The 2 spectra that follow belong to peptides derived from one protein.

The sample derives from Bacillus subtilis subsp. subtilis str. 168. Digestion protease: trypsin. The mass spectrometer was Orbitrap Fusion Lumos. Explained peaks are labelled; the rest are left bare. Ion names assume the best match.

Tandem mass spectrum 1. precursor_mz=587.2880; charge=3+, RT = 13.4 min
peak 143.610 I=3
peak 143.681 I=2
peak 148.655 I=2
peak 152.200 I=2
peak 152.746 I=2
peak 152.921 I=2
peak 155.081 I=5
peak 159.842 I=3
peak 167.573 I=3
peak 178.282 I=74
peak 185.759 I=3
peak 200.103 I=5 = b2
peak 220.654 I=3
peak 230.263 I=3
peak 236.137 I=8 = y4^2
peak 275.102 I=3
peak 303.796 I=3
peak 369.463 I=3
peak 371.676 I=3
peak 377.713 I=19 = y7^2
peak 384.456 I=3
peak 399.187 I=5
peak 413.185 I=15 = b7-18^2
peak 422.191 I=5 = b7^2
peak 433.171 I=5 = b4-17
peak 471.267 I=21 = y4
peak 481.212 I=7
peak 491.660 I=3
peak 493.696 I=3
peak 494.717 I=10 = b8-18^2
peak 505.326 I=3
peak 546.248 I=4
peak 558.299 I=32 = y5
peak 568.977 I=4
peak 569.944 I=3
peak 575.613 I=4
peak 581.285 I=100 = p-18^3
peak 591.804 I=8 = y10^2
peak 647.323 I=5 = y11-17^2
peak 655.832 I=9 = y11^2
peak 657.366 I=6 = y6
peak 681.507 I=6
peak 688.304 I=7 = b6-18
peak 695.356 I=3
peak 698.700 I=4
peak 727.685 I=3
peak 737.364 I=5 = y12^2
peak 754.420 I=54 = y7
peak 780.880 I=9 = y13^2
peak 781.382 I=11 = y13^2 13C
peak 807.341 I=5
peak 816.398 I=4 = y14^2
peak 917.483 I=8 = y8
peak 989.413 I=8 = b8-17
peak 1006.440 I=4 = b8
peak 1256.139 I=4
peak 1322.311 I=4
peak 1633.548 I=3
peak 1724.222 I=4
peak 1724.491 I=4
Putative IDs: {"QASYQQHYPVSPAQR": "high, 99%"}

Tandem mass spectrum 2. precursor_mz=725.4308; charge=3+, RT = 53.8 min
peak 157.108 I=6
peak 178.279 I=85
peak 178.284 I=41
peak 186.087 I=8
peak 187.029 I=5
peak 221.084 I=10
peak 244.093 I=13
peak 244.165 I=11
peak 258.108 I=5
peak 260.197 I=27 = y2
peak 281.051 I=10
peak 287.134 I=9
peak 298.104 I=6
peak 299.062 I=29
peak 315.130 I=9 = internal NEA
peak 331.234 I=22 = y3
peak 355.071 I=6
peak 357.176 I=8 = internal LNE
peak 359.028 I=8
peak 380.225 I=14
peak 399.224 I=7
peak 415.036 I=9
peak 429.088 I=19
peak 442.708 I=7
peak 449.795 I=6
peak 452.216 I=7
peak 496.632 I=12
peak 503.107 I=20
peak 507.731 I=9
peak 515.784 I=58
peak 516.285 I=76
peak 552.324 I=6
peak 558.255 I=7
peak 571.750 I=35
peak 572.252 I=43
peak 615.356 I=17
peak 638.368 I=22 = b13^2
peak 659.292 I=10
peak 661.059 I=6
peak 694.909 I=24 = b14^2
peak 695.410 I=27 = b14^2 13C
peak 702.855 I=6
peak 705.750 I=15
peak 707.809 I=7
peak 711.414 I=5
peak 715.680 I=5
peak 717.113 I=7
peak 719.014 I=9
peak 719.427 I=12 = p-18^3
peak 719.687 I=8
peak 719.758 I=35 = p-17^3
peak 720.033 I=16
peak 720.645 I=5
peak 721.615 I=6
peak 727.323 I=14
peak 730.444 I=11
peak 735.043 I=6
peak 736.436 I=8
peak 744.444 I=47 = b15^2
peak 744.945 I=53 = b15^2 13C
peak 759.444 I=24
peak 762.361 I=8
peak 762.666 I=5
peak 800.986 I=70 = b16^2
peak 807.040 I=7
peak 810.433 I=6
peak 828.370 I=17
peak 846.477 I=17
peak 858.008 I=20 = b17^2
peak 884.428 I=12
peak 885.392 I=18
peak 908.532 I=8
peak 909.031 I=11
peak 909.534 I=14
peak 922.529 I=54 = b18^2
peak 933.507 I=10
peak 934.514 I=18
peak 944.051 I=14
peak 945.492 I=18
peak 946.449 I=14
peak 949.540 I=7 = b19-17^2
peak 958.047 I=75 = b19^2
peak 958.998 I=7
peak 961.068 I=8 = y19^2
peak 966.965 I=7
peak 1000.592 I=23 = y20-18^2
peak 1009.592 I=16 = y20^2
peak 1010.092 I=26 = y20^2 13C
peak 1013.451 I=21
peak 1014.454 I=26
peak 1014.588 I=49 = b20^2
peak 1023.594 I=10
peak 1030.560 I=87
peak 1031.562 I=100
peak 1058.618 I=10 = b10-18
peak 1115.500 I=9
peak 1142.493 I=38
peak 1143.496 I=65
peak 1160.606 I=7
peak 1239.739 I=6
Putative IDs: {"RPTIGRPIANAGALVLNEALK": "high, 99%"}

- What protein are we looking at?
  Surfactin synthase subunit 2 (srfAB, Q04747).